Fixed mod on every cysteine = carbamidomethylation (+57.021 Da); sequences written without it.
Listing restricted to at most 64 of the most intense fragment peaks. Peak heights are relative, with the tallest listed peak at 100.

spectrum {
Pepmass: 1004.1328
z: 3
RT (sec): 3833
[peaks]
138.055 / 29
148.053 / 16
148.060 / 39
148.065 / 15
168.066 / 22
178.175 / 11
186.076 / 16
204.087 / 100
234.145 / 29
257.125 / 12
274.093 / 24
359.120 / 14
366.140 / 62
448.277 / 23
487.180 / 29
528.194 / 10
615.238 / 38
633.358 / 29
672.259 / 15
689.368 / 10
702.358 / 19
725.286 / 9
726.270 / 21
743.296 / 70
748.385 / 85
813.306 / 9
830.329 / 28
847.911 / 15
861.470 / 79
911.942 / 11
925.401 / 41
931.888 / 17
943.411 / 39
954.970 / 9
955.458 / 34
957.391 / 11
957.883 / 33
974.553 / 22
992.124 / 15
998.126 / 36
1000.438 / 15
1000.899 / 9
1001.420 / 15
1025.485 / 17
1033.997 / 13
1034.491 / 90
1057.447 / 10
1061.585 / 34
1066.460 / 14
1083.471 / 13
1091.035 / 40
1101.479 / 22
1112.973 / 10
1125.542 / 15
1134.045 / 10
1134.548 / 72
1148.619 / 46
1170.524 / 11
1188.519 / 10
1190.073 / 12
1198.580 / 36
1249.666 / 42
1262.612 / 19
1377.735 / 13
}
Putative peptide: DDQQQGASLGTSQDN[Deamidated]SQTSSLIDGQTLSK
Match confidence: likely, 70%
Close rivals: DDQQQGASLGTSQ[Deamidated]DNSQTSSLIDGQTLSK [long shot, 15%]; DDQQQGASLGTSQDNSQ[Deamidated]TSSLIDGQTLSK [long shot, 5%]
Positional isomers that this scan does not fully resolve.
Protein match: Long-chain-fatty-acid--CoA ligase ACSBG1 (Acsbg1, Q99PU5)
Residues: 23-51
Neutral mass: 3009.377 Da
Peak annotations (best match): 234.145 = y2; 448.277 = y4; 633.358 = y6; 748.385 = y7; 861.470 = y8; 974.553 = y9; 1061.585 = y10; 1148.619 = y11; 1249.666 = y12; 1377.735 = y13; 689.368 = y13^2+; 847.911 = y16^2+; 911.942 = y17^2+; 955.458 = y18^2+; 1034.491 = y20^2+; 1091.035 = y21^2+; 1134.548 = y22^2+; 1198.580 = y24^2+; 1262.612 = y25^2+; 359.120 = b3; 487.180 = b4; 615.238 = b5; 672.259 = b6; 743.296 = b7; 830.329 = b8; 943.411 = b9; 1000.438 = b10; 1101.479 = b11; 1188.519 = b12; 1025.485 = y20-18^2+; 1125.542 = y22-18^2+; 1190.073 = y24-17^2+; 725.286 = b7-18; 726.270 = b7-17; 813.306 = b8-17; 925.401 = b9-18; 1083.471 = b11-18; 998.126 = parent-18^3+; 257.125 = internal QQ

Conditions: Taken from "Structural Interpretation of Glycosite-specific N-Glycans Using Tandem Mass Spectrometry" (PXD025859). Digestion: trypsin. The instrument in this experiment was Orbitrap Fusion Lumos; ions were fragmented by HCD.